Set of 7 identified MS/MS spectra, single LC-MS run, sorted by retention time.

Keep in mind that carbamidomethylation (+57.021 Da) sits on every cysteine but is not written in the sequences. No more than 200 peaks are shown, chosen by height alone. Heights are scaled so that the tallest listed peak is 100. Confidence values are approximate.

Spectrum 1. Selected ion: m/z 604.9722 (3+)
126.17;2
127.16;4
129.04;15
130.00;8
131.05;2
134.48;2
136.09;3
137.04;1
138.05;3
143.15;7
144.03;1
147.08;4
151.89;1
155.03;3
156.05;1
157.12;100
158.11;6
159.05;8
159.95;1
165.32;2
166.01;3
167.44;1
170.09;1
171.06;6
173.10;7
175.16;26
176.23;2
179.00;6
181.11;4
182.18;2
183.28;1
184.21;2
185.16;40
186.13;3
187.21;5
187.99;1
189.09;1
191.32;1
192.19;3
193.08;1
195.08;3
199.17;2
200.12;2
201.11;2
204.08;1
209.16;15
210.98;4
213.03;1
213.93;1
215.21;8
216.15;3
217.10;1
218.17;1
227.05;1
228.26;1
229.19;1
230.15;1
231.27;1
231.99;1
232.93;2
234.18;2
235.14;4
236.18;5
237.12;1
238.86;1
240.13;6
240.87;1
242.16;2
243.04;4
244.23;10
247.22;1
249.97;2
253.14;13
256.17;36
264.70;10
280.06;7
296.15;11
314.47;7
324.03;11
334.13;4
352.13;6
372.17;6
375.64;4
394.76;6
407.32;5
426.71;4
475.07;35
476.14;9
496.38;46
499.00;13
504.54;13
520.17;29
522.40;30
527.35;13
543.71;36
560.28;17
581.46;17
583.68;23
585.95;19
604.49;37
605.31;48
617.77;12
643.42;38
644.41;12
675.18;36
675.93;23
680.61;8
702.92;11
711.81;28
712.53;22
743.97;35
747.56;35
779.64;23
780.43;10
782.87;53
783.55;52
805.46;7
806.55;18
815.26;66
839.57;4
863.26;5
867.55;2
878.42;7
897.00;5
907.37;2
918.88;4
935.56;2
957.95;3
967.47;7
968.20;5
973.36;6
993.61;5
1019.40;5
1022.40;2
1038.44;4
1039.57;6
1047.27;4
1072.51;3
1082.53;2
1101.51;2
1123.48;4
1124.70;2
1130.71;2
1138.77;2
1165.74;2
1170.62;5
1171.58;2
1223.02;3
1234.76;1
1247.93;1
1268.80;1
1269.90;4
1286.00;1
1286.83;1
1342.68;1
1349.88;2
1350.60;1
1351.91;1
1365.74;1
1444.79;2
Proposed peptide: AIAAHDVEQATDIM(+15.99)RR
Conf.: 0.98
Calculated monoisotopic mass: 1811.8948 Da
Annotation: 175.16 is y1 +R; 296.15 is y4²⁺ +IM(+15.99)R; 878.42 is y7 +ATD; 617.77 is y10²⁺ +VEQ; 675.18 is y11²⁺ +D; 743.97 is y12²⁺ +H; 496.38 is y12³⁺; 779.64 is y13²⁺ +A; 520.17 is y13³⁺; 815.26 is y14²⁺ +A; 543.71 is y14³⁺; 581.46 is y15³⁺ +I; 185.16 is b2 +AI; 256.17 is b3 +A; 935.56 is b9; 157.12 is a2 or y1-H2O

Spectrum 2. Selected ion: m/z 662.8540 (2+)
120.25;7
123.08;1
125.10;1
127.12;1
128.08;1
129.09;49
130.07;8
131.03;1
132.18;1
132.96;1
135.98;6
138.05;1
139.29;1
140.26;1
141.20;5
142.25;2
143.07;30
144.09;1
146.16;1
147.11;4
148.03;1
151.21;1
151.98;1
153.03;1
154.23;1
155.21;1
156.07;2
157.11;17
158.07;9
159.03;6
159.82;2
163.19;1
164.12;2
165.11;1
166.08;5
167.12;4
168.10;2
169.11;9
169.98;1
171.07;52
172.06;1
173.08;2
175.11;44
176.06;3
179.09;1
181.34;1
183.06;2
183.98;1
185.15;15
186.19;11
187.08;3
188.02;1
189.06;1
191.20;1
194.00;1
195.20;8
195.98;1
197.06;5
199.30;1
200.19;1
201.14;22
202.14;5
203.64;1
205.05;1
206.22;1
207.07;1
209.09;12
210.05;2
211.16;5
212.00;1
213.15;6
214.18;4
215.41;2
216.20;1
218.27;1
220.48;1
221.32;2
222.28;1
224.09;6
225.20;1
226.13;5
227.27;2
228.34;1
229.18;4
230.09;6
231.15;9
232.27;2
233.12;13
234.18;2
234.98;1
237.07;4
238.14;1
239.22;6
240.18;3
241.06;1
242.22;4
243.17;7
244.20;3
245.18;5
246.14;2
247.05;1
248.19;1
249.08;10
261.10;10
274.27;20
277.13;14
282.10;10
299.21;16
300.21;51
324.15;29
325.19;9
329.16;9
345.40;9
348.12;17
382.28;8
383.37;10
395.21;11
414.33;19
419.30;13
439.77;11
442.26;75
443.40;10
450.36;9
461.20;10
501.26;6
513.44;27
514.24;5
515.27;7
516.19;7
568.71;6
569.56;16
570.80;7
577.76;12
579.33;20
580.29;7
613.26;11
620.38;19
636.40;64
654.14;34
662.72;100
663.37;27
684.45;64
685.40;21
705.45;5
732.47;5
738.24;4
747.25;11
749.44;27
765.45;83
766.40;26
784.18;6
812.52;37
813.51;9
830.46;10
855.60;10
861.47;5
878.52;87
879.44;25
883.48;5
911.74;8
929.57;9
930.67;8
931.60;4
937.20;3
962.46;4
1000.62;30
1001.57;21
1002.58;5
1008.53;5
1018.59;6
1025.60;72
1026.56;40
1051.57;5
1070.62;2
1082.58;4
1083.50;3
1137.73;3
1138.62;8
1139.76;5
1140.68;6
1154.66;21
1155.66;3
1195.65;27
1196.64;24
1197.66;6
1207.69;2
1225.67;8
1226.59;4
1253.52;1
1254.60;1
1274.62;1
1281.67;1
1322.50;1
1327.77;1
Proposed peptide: VAEFLEGHPAVR
Conf.: 0.99
Calculated monoisotopic mass: 1323.6935 Da | Protein match: O-succinylhomoserine sulfhydrylase (metZ, I7FEA6)
Annotation: 175.11 is y1 +R; 274.27 is y2 +V; 345.40 is y3 +A; 442.26 is y4 +P; 579.33 is y5 +H; 636.40 is y6 +G; 765.45 is y7 +E; 383.37 is y7²⁺; 878.52 is y8 +L; 439.77 is y8²⁺; 1025.60 is y9 +F; 513.44 is y9²⁺; 1154.66 is y10 +E; 577.76 is y10²⁺; 1225.67 is y11 +A; 613.26 is y11²⁺; 171.07 is b2 +VA; 300.21 is b3 +E; 883.48 is b8; 1051.57 is b10 +PA; 157.11 is y1-H2O; 861.47 is y8-NH3; 1008.53 is y9-NH3; 1207.69 is y11-H2O; 282.10 is b3-H2O; 962.46 is b9-H2O; 143.07 is a2; 419.30 is a4; 654.14 is precursor-H2O²⁺; 120.25 is imm. F; 443.40 is y4+i; 580.29 is y5+i; 766.40 is y7+i; 879.44 is y8+i; 1026.56 is y9+i; 1155.66 is y10+i; 1226.59 is y11+i

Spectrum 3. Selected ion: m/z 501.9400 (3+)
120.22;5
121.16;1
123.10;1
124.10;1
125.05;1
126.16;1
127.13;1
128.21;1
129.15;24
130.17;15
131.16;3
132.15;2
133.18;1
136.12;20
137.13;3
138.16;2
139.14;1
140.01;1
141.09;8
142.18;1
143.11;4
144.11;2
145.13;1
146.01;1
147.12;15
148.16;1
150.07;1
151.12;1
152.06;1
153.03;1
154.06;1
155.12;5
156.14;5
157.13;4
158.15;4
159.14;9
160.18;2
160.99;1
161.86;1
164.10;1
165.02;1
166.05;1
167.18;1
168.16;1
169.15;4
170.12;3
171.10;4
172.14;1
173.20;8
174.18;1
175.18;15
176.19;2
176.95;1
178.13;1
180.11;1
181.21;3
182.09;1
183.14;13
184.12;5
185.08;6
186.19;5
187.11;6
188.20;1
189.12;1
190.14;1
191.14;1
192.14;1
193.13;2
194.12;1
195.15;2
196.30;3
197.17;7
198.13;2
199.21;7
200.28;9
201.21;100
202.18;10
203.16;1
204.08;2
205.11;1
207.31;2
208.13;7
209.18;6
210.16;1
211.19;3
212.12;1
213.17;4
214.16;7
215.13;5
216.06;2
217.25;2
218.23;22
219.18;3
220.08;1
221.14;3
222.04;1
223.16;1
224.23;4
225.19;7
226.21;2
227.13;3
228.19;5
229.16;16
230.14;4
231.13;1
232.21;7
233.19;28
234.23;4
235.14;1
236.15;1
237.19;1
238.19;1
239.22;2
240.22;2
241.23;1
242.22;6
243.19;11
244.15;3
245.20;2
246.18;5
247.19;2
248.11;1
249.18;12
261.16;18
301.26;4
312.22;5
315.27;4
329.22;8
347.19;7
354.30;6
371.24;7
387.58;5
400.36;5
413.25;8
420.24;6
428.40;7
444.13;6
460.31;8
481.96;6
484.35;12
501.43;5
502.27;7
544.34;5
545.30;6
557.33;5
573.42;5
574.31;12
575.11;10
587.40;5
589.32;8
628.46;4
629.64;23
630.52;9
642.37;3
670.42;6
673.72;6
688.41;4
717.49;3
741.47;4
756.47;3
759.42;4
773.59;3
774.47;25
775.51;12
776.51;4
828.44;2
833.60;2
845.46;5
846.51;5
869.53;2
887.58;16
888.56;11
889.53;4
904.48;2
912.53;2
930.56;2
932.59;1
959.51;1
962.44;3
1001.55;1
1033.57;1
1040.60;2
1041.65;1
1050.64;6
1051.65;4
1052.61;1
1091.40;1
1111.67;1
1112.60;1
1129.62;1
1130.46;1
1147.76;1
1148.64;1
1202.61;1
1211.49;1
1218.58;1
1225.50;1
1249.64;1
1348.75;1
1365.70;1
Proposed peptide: DLQPYIGKEIEAK
Conf.: 0.99
Calculated monoisotopic mass: 1502.7981 Da | Protein match: Small ribosomal subunit protein bS1 (rpsA, A0QYY6)
Annotation: 147.12 is y1 +K; 218.23 is y2 +A; 347.19 is y3 +E; 460.31 is y4 +I; 589.32 is y5 +E; 717.49 is y6 +K; 774.47 is y7 +G; 887.58 is y8 +I; 1050.64 is y9 +Y; 574.31 is y10²⁺ +P; 229.16 is b2 +DL; 129.15 is y1-H2O; 211.19 is b2-H2O; 201.21 is a2; 136.12 is imm. Y; 775.51 is y7+i; 888.56 is y8+i; 1051.65 is y9+i

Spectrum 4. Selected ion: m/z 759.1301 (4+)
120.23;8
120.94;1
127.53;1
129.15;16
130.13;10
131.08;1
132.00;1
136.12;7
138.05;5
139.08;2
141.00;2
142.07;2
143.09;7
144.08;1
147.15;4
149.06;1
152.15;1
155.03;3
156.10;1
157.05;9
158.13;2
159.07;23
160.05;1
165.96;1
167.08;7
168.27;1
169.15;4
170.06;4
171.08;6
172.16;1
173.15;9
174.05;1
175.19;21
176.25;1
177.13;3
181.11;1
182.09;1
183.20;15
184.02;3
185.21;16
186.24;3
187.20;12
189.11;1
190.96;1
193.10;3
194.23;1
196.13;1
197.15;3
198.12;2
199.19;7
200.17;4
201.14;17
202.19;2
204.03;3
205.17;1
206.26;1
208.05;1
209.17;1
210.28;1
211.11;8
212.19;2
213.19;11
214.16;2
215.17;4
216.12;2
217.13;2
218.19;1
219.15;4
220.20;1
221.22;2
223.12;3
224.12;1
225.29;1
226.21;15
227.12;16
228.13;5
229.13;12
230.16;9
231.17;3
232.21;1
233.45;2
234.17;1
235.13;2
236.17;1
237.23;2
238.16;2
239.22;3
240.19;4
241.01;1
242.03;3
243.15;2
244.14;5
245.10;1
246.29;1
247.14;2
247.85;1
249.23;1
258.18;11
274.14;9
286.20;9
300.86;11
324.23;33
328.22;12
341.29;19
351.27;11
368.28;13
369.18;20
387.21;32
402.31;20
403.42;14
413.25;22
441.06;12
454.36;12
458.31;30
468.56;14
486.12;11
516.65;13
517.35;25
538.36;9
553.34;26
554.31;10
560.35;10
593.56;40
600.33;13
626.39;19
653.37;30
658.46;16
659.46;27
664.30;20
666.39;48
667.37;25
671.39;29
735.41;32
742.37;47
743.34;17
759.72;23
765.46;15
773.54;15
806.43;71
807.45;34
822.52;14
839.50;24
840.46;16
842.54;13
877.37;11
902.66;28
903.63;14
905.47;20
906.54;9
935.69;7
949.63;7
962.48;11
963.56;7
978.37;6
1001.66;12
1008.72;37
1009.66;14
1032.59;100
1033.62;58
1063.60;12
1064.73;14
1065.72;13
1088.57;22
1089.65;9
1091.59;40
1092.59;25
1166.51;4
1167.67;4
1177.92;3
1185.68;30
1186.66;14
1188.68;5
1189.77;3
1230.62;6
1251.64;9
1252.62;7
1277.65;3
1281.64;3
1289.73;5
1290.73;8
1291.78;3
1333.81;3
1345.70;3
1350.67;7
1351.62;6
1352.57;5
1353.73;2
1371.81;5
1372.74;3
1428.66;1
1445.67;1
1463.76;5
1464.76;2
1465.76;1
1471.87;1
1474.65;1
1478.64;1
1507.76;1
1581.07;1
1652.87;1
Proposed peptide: SVHLTDWPEADVLPKDPDLVAAM(+15.99)DQVR
Conf.: 0.99
Calculated monoisotopic mass: 3032.4913 Da | Protein match: Isoleucine--tRNA ligase (ileS, A0QX46)
Annotation: 175.19 is y1 +R; 274.14 is y2 +V; 402.31 is y3 +Q; 517.35 is y4 +D; 664.30 is y5 +M(+15.99); 735.41 is y6 +A; 368.28 is y6²⁺; 806.43 is y7 +A; 905.47 is y8 +V; 1230.62 is y11 +PDL; 1345.70 is y12 +D; 842.54 is y15²⁺ +LPK; 949.63 is y17²⁺ +DV; 187.20 is b2 +SV; 324.23 is b3 +H; 219.15 is b4²⁺ +L; 538.36 is b5 +T; 653.37 is b6 +D; 839.50 is b7 +W; 1251.64 is b11; 626.39 is b11²⁺; 1350.67 is b12 +V; 1463.76 is b13 +L; 902.66 is b16²⁺ +PKD; 1008.72 is b18²⁺ +PD; 1185.68 is b22²⁺; 169.15 is b2-H2O; 159.07 is imm. W; 807.45 is y7+i; 840.46 is b7+i; 906.54 is y8+i; 1252.62 is b11+i; 1351.62 is b12+i; 1464.76 is b13+i

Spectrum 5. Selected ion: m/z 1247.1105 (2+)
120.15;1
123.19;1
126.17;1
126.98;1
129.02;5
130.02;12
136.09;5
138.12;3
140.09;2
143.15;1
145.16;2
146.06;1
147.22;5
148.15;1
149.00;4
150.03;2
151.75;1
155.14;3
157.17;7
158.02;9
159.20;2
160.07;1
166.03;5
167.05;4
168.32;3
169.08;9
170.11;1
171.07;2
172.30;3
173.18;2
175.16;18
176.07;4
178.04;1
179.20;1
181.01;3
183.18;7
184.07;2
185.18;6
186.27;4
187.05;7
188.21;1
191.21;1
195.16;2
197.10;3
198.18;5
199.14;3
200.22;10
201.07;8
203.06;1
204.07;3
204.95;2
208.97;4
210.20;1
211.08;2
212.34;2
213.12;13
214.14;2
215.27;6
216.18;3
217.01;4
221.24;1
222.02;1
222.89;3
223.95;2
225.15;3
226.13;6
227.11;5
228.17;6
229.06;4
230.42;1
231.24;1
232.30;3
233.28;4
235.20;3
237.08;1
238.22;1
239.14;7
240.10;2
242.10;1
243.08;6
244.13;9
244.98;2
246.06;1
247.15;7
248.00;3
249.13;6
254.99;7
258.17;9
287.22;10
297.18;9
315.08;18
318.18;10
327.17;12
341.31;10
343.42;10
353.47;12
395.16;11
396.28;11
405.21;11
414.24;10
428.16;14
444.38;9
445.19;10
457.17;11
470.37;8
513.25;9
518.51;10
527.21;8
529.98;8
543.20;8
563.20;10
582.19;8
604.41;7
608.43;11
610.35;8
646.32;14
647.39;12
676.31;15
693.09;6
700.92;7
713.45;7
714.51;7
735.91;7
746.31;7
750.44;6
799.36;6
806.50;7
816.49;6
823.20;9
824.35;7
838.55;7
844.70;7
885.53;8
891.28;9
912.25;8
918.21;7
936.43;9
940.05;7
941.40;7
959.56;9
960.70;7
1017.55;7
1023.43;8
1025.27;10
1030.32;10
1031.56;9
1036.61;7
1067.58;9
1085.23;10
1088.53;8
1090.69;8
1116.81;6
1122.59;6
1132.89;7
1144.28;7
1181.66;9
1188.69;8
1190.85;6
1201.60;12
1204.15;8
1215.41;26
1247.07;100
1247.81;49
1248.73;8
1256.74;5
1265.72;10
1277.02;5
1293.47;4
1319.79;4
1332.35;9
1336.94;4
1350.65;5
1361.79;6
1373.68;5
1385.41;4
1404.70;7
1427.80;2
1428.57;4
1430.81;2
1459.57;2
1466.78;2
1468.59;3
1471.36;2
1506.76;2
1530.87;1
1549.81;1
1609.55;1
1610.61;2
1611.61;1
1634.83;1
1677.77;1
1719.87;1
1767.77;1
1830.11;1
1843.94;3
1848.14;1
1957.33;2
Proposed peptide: ISAGVVVDDGSDIGGGASIM(+15.99)GTLSGGGK
Conf.: 0.90
Calculated monoisotopic mass: 2492.2064 Da | Protein match: 2,3,4,5-tetrahydropyridine-2,6-dicarboxylate N-succinyltransferase (dapD, A0R2G5)
Annotation: 147.22 is y1 +K; 204.07 is y2 +G; 318.18 is y4 +GG; 405.21 is y5 +S; 518.51 is y6 +L; 676.31 is y8 +GT; 823.20 is y9 +M(+15.99); 936.43 is y10 +I; 1023.43 is y11 +S; 1265.72 is y15; 428.16 is b5; 527.21 is b6 +V; 129.02 is y1-H2O; 187.05 is y2-NH3; 243.08 is y3-H2O; 183.18 is b2-H2O; 608.43 is b7-H2O; 838.55 is b9-H2O; 244.13 is a3; 713.45 is a8

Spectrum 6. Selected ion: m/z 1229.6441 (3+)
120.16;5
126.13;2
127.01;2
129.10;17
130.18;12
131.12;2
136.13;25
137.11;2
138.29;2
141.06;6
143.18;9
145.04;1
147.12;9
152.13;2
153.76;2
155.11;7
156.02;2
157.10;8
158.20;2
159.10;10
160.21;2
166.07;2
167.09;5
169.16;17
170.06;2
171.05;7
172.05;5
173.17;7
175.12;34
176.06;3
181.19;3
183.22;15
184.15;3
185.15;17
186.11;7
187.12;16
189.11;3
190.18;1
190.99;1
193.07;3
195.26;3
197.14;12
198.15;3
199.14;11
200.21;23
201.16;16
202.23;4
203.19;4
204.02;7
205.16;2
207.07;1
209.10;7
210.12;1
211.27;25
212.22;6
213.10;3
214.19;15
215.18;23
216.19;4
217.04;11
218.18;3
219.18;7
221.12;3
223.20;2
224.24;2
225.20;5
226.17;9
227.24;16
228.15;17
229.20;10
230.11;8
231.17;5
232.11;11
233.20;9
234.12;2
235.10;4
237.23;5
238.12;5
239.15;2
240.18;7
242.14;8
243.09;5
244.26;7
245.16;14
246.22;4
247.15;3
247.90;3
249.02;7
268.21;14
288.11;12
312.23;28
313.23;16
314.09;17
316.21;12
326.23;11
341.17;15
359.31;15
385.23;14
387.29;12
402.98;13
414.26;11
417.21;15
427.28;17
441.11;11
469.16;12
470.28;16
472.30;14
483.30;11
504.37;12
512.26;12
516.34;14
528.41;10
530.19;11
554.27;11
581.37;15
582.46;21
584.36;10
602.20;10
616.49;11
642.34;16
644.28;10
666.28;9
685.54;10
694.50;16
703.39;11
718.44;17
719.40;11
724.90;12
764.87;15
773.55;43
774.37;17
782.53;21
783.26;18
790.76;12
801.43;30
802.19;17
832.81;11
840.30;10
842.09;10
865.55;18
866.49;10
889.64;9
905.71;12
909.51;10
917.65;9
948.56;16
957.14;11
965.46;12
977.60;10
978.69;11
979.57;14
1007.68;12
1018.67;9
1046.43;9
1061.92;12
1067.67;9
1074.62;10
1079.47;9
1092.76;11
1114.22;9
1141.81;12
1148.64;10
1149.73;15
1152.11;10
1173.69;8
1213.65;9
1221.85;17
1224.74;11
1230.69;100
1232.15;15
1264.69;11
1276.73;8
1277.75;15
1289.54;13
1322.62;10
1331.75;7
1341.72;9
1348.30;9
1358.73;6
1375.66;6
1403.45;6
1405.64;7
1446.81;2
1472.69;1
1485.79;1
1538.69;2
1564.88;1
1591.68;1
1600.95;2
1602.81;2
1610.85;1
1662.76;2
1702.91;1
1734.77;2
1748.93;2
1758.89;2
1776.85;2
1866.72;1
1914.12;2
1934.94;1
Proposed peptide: QIDELSQRYDVTDVLPLTPVQQGLLFHSTFAR
Conf.: 0.90
Calculated monoisotopic mass: 3685.9104 Da | Protein match: Linear gramicidin synthetase subunit D (mps2, Q3L891)
Annotation: 175.12 is y1 +R; 247.90 is y4²⁺ +TFA; 581.37 is y5 +S; 718.44 is y6 +H; 865.55 is y7 +F; 978.69 is y8 +L; 1148.64 is y10 +GL; 1276.73 is y11 +Q; 1600.95 is y14 +PVQ; 1277.75 is y23²⁺; 242.14 is b2 +QI; 724.90 is b12²⁺; 782.53 is b13²⁺ +D; 1662.76 is b14 +V; 1092.76 is b19²⁺; 157.10 is y1-H2O; 228.15 is y2-H2O; 1074.62 is y9-NH3; 225.20 is b2-NH3; 1758.89 is b15-NH3; 214.19 is a2; 120.16 is imm. F; 136.13 is imm. Y; 866.49 is y7+i

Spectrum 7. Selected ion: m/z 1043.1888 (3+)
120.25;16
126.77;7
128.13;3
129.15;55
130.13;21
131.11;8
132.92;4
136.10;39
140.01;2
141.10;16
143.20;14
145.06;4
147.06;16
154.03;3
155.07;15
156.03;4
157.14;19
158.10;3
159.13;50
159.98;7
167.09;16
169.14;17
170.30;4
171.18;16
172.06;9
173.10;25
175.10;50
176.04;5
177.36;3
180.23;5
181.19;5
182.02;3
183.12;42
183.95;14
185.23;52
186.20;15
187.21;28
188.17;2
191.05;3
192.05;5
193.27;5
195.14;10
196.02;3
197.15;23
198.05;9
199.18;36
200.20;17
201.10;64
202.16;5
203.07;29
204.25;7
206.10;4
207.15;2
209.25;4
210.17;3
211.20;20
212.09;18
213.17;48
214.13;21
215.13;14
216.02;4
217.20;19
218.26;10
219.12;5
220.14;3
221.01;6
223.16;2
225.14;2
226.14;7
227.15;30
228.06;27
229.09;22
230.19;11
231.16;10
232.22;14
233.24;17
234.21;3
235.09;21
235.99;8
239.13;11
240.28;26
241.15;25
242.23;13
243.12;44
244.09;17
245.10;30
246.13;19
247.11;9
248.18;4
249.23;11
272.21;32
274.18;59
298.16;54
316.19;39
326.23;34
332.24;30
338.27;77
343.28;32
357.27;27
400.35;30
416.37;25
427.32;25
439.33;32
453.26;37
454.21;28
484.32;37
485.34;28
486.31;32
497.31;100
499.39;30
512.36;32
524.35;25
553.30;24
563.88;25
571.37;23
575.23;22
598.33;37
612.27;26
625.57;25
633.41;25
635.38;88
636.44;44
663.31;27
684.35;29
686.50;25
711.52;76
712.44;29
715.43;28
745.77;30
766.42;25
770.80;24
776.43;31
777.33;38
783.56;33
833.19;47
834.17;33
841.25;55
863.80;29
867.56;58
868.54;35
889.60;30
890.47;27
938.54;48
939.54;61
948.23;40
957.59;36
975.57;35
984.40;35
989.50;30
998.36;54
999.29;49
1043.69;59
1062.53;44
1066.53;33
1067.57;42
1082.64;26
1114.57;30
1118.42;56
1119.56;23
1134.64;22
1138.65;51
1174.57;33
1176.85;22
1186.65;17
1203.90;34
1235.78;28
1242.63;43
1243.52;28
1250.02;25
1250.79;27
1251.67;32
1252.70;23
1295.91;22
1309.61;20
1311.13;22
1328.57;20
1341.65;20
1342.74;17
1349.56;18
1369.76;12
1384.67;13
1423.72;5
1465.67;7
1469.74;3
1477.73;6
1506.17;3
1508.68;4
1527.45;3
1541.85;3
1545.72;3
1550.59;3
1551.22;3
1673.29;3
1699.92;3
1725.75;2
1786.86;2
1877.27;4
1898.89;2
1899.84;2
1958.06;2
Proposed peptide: GGVAGNMAYAIGVLGGDVALVGAVGKDFDDYR
Conf.: 0.90
Calculated monoisotopic mass: 3126.5444 Da | Protein match: Adenosine kinase (MSMEG_4270, A0R059)
Annotation: 175.10 is y1 +R; 338.27 is y2 +Y; 453.26 is y3 +D; 227.15 is y3²⁺; 715.43 is y5 +FD; 1114.57 is y9; 1242.63 is y11 +GA; 1341.65 is y12 +V; 984.40 is y19²⁺; 1118.42 is y22²⁺ +IGV; 1235.78 is y24²⁺ +YA; 1786.86 is b20; 157.14 is y1-H2O; 1508.68 is y14-NH3; 1062.53 is b12 or y21²⁺; 120.25 is imm. F; 136.10 is imm. Y; 1243.52 is y11+i; 1342.74 is y12+i

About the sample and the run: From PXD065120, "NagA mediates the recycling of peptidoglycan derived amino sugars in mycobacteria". Derived from Mycolicibacterium smegmatis. Conditions of this sample: material: whole cells; medium: Middlebrook 7H9; time: mid-exponential phase (OD600 0.8); genotype: wild type. The proteins underwent trypsin digestion. Tandem mass spectra were obtained on Orbitrap Fusion. The fragment scans are low resolution (about ±0.5 m/z).